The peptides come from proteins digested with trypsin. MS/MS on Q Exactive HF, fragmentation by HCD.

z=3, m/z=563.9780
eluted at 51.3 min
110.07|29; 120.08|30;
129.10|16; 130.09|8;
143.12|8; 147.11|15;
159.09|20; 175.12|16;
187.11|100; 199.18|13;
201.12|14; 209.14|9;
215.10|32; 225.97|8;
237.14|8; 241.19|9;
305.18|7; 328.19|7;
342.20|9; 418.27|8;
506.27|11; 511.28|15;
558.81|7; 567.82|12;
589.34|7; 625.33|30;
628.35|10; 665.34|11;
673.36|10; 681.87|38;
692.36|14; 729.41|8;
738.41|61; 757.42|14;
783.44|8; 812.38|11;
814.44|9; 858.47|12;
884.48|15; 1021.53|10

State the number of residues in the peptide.
The peptide has 15 residues.

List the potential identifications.
DVLLDIHTHLDLSAK (confident, 99%)

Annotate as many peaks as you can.
a2 187.11
y13++ 738.41
y12++ 681.87
b2 215.10
y11++ 625.33
immonium H 110.07
y1-H2O 129.10
y9++ 511.28
y1 147.11
y8 884.48
y2-NH3 201.12
y10++ 567.82
y6-H2O 628.35
y9 1021.53
y12-NH3++ 673.36
internal LLD 342.20
y1-NH3 130.09
y4 418.27
y7 783.44
y13-H2O++ 729.41
b3 328.19
y10-H2O++ 558.81
y3 305.18

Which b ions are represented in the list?
b2 and b3.

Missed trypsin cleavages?
None.

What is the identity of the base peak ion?
m/z 187.11, ion a2, the first 2 residues (DV), charge 1+, minus CO.

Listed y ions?
y1, y3, y4, y7, y8, y9, y10, y11, y12 and y13.